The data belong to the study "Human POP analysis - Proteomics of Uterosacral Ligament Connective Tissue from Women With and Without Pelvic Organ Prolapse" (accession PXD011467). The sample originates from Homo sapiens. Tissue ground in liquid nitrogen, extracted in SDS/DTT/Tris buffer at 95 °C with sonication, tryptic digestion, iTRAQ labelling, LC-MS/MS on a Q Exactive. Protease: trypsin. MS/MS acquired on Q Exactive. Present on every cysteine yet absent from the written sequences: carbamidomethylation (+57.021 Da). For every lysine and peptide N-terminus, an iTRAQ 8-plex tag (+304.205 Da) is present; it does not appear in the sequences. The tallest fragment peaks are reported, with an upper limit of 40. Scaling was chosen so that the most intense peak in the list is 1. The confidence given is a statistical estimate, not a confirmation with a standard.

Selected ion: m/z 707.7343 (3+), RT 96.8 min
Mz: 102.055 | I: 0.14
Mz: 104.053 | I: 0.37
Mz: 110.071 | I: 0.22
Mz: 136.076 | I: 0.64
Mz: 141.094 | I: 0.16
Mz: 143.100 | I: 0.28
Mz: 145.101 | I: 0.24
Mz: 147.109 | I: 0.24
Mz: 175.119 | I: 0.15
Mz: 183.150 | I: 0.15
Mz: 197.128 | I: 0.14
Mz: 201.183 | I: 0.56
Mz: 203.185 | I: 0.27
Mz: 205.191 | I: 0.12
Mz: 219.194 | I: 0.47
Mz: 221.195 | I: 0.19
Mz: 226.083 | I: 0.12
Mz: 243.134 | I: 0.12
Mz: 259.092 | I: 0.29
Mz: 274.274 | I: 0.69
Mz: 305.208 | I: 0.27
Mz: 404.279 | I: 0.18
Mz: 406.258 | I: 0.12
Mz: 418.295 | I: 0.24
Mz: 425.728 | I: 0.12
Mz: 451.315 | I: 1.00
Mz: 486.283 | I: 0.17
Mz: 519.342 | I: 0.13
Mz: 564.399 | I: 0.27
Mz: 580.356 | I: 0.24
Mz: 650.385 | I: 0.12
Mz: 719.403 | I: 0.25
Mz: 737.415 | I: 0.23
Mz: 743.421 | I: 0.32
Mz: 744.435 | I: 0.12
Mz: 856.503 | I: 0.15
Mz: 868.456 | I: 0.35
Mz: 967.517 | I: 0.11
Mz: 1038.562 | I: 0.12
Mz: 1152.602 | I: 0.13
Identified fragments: 102.06 (immonium E) | 104.05 (immonium M) | 136.08 (immonium Y) | 406.26 (b1) | 451.32 (y1) | 519.34 (b2) | 580.36 (y2) | 650.39 (b3) | 719.40 (b4-H2O) | 737.42 (b4) | 743.42 (y3) | 856.50 (y4) | 868.46 (b5) | 967.52 (b6) | 1038.56 (b7) | 1152.60 (b8)
Candidates, best first:
  TLMSMVANLLYEK (prob. 99%)
Mass error: -1.1 ppm; Matched intensity: 43%; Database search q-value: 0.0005; Protein match: Proteasome subunit beta type-3 (PSMB3, P49720); Position in protein: 86-98; Taxon: Homo sapiens; Observed mass: 2120.181 Da; Termini: one end was not made by the enzyme; Order not shown by the fragments: none